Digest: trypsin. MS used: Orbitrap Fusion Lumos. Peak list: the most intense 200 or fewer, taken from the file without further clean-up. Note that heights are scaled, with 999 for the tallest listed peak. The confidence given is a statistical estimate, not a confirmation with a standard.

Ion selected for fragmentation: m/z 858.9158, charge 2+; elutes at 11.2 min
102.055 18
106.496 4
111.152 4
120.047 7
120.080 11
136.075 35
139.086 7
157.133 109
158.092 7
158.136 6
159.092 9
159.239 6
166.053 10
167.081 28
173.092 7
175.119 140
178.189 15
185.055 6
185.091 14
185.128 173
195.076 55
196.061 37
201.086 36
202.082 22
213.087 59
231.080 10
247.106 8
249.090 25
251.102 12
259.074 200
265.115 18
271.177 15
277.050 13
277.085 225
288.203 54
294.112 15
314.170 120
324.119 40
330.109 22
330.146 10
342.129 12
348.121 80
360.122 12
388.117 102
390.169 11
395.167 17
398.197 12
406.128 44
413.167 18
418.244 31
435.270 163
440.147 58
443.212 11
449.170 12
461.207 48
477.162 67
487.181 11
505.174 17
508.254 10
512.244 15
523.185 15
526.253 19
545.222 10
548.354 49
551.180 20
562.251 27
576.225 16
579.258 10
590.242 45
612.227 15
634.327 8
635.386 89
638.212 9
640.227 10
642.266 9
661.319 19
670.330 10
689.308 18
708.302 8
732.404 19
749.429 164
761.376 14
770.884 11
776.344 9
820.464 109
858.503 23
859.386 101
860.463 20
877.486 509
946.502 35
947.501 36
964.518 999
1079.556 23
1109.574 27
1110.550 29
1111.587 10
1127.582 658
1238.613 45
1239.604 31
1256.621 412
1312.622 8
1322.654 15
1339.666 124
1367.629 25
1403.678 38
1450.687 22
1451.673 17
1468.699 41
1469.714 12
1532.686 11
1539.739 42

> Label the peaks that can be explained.
y1 +R at 175.119 | y2 +L at 288.203 | y3 +F at 435.270 | y4 +I at 548.354 | y5 +S at 635.386 | y6 +N at 749.429 | y7 +A at 820.464 | y8 +G at 877.486 | y9 +S at 964.518 | y10 +Y at 1127.582 | y11 +E at 1256.621 | b2 +IA at 185.128 | b3 +E at 314.170 | b4 +M[+15.9949] at 461.207 | b5 +E at 590.242 | y1-NH3 at 158.092 | y2-NH3 at 271.177 | y3-NH3 at 418.244 | y6-NH3 at 732.404 | y9-H2O at 946.502 | y10-H2O at 1109.574 | y10-NH3 at 1110.550 | y11-H2O at 1238.613 | y12-CH4SO at 1339.666 | y13-CH4SO at 1468.699 | y14-CH4SO at 1539.739 | b5-CH4SO at 526.253 | b6-CH4SO at 689.308 | b7-CH4SO at 776.344 | a2 at 157.133 | a5 at 562.251 | internal-AE-CO at 173.092 | internal-AE at 201.086 | internal-NS at 202.082 | internal-EM[+15.9949]-CO at 249.090 | internal-YS at 251.102 | internal-EM[+15.9949]-H2O at 259.074 | internal-EM[+15.9949] at 277.085 | internal-AEM[+15.9949]-H2O at 330.109 | internal-AEM[+15.9949] at 348.121 | internal-EM[+15.9949]E-H2O at 388.117 | internal-EM[+15.9949]E at 406.128 | internal-M[+15.9949]EY at 440.147 | internal-AEM[+15.9949]E at 477.162 | immonium E at 102.055 | immonium F at 120.080 | immonium Y at 136.075 | a2 M+1 at 158.136 | y9-H2O M+1 at 947.501 | y13-CH4SO M+1 at 1469.714

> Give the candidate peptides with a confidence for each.
IAEM[+15.9949]EYSGANSIFLR
Probability correct: 0.99
Also possible: none close

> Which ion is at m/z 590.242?
Peak at m/z 590.242, assigned b5: the first 5 residues (IAEME), charge 1+.